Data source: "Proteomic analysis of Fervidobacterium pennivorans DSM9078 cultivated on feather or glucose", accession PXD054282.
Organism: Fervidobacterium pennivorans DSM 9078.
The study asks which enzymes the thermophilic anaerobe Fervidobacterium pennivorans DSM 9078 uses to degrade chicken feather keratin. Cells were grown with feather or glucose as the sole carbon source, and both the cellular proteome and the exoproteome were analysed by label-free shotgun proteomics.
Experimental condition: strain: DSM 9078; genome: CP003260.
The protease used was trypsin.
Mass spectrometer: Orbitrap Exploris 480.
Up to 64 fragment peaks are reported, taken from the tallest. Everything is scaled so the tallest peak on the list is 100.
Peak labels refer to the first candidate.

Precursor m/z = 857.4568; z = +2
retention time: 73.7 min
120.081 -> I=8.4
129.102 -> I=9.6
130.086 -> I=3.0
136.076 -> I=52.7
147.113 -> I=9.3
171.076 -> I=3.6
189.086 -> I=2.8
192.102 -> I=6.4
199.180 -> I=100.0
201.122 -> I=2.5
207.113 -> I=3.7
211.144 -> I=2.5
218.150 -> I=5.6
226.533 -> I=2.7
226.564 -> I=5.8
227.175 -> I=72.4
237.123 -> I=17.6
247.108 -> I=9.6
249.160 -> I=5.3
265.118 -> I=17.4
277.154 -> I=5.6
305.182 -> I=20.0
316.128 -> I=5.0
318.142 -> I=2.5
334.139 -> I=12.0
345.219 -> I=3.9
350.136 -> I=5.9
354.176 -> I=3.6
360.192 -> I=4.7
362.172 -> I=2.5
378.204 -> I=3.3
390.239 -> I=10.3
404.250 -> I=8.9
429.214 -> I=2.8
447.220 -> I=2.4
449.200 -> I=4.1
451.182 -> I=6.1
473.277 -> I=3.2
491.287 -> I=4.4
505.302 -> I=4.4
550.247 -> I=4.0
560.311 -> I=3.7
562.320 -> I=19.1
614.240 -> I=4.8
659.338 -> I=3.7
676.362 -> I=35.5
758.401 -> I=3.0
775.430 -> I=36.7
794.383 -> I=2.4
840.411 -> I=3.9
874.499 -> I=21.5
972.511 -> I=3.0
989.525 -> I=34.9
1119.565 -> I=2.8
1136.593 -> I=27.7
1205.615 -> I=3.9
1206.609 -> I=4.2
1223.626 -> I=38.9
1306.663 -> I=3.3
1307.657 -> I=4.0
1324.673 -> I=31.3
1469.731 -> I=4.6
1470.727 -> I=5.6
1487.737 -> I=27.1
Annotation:
| m/z | ion |
|---|---|
| 120.081 | imm F |
| 129.102 | y1-H2O |
| 130.086 | y1-NH3 |
| 136.076 | imm Y |
| 147.113 | y1 |
| 171.076 | internal TS-H2O |
| 189.086 | internal TS |
| 199.180 | a2 |
| 201.122 | y2-NH3 |
| 218.150 | y2 |
| 227.175 | b2 |
| 237.123 | internal YT-CO |
| 247.108 | internal YT-H2O |
| 249.160 | internal IY-CO |
| 265.118 | internal YT |
| 277.154 | internal IY |
| 305.182 | y3 |
| 350.136 | internal SFD |
| 360.192 | internal IYT-H2O |
| 362.172 | internal FDV |
| 378.204 | internal IYT |
| 390.239 | b3 |
| 404.250 | y4 |
| 449.200 | internal SFDV |
| 451.182 | internal TSFD |
| 473.277 | b4-H2O |
| 491.287 | b4 |
| 505.302 | y5 |
| 560.311 | b5-H2O |
| 562.320 | y6 |
| 659.338 | y7-NH3 |
| 676.362 | y7 |
| 758.401 | y8-NH3 |
| 775.430 | y8 |
| 840.411 | b7 |
| 874.499 | y9 |
| 989.525 | y10 |
| 1119.565 | y11-NH3 |
| 1136.593 | y11 |
| 1205.615 | y12-H2O |
| 1206.609 | y12-NH3 |
| 1223.626 | y12 |
| 1306.663 | y13-H2O |
| 1307.657 | y13-NH3 |
| 1324.673 | y13 |
| 1469.731 | y14-H2O |
| 1470.727 | y14-H2O 13C |
| 1487.737 | y14 |
Leading candidate: IIYTSFDVVNGTVSAK [99%]
Modified residues: none | Formula: C78H124N18O25 | Error: +0.3 ppm | Protein match: Septum site-determining protein MinD (Ferpe_2036, H9UEZ0) | Location: 58-73